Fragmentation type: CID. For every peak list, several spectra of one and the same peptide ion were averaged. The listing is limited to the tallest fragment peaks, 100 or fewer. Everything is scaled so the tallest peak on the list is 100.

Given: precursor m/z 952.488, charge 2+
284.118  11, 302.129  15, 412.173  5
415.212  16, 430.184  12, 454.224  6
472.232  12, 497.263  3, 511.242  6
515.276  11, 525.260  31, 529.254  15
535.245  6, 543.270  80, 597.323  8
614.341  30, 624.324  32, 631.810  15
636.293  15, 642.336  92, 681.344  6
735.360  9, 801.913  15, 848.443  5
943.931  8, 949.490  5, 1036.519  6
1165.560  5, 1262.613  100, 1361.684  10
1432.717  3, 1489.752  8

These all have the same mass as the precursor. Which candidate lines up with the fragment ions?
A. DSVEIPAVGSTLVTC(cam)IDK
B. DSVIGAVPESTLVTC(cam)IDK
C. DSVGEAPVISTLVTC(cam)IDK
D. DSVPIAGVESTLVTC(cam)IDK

Best fit: B
Per candidate, the matched b and y ions number 8 for A, 18 for B, 8 for C and 9 for D.

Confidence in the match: 99%
Annotation: 284.118 (b3-18), 302.129 (b3), 415.212 (b4), 454.224 (b5-18), 472.232 (b5), 515.276 (a6), 525.260 (b6-18), 535.245 (y4), 543.270 (b6), 614.341 (a7), 624.324 (b7-18), 631.810 (y11^2), 636.293 (y5), 642.336 (b7), 681.344 (y12^2), 735.360 (y6), 801.913 (y15^2), 848.443 (y7), 949.490 (y8), 1036.519 (y9), 1165.560 (y10), 1262.613 (y11), 1361.684 (y12), 1432.717 (y13)